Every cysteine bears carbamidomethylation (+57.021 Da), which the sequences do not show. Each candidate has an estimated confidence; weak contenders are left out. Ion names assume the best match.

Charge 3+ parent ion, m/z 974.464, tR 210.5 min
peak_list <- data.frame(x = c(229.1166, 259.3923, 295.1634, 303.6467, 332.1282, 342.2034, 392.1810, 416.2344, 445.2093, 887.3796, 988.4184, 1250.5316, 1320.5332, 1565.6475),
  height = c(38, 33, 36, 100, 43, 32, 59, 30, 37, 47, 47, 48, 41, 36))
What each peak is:
1250.5316	b11
887.3796	b8
988.4184	b9
445.2093	internal IAME
1565.6475	b14
295.1634	y2
ID: DVAAHETYTFDSIDLIAMEIYDLLY (confidence 0.60)
Measured neutral mass: 2920.370 Da

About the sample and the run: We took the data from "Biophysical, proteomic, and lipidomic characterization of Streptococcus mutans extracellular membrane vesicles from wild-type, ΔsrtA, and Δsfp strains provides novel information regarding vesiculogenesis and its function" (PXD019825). The origin of the sample is Streptococcus mutans serotype C. Recorded for this sample: material: cytoplasmic membrane; medium: Terleckyj defined medium; genotype: srtA deletion. Enzyme used for proteolysis: trypsin. MS used: Q Exactive HF.